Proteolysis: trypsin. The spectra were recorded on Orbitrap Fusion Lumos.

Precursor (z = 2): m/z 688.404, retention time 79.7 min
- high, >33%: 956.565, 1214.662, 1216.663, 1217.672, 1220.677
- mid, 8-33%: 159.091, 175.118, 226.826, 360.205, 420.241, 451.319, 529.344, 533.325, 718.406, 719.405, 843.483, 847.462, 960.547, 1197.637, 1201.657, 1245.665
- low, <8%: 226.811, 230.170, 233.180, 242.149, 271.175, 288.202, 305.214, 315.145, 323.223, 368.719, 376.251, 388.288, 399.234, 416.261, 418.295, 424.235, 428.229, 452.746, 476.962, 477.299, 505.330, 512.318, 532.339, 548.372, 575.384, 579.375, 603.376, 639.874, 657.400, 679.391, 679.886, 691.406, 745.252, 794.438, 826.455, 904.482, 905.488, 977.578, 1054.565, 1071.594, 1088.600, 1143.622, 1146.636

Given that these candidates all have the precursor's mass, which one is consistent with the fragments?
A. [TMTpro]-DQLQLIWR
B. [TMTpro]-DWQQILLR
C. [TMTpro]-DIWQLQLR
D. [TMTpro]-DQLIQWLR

C
Counting the matched b and y ions gives 3 for A, 5 for B, 13 for C and 5 for D.

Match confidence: firm
Peak annotations:
imm. W	159.091
y1	175.118
y2-17	271.175
y2	288.202
cleaved tag	305.214
y3-17	399.234
y3	416.261
b1	420.241
internal-IWQ	428.229
a2	505.330
y4-17	512.318
y4	529.344
b2	533.325
y5	657.400
precursor-18^2	679.391
precursor-17^2	679.886
a3	691.406
b3	719.405
y6-17	826.455
y6	843.483
b4	847.462
y7	956.565
b5	960.547
b6	1088.600